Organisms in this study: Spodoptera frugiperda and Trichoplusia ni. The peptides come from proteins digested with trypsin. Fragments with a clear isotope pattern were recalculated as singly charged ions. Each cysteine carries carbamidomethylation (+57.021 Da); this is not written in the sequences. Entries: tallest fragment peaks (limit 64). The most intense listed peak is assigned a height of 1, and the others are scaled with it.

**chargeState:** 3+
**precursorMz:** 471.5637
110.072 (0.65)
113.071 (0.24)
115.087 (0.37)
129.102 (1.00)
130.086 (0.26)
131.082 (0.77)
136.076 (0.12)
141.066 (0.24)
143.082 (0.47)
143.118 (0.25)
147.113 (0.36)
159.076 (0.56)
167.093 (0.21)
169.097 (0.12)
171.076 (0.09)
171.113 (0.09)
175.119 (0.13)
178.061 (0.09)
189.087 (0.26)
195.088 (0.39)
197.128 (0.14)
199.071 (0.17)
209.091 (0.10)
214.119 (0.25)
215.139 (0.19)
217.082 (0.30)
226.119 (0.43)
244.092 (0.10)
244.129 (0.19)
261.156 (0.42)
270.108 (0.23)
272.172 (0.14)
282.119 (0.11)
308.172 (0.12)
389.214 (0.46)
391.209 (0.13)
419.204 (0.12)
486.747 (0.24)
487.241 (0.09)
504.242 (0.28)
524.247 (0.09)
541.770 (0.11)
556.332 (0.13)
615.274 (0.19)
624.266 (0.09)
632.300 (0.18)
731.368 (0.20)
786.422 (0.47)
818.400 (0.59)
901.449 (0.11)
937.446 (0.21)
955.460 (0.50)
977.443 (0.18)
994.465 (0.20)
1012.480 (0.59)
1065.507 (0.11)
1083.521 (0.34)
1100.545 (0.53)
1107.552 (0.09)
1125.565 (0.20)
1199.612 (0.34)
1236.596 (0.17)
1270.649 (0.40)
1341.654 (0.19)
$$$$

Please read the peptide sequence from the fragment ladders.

Precursor neutral mass is 1411.669 Da (m/z 471.5637, charge state 3+).

y ladder, starting at 19.018 for water plus a proton, read from the C-terminus:
y1 147.113: +128.095 = K
y2 261.156: +114.043 = N
y 389.214: +128.058 = a gap, perhaps Q, or A + G
y 504.242: +115.028 = D
y 632.300: +128.058 = Q
y 731.368: +99.068 = V
y 818.400: +87.032 = S
y 955.460: +137.060 = H
y 1012.480: +57.020 = G
y 1125.565: +113.085 = L/I
Final y -> MH+: 287.11 = a gap, perhaps T + W

Reading, N- to C-terminus: {287.11}LGHSVQD{128.058}NK (unresolved stretches are given as masses). Read L as L or I.

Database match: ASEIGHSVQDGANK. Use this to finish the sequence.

The gap of 287.11 is ASE, calculated 287.112.
The gap of 128.058 is GA, calculated 128.059.
Calculated mass 1411.669 Da; observed 1411.669 Da.

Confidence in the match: very high, 99%
Assigned peaks:
129.102: y1-H2O
131.082: y2²⁺
110.072: immonium H
1012.480: y10
818.400: y8
159.076: b2
955.460: y9
389.214: y4
261.156: y2
195.088: GH internal
147.113: y1
217.082: SE internal
504.242: y5
130.086: y1-NH3
189.087: SE-CO internal
143.118: IG-CO internal
141.066: b2-H2O
270.108: b3-H2O
167.093: GH-CO internal
937.446: y9-H2O
731.368: y7
1125.565: y11
994.465: y10-H2O
615.274: y6-NH3
244.129: y2-NH3
632.300: y6
199.071: SE-H2O internal
1236.596: y12-H2O
308.172: IGH internal
282.119: GHS internal
244.092: QD internal
1107.552: y11-H2O
171.113: IG internal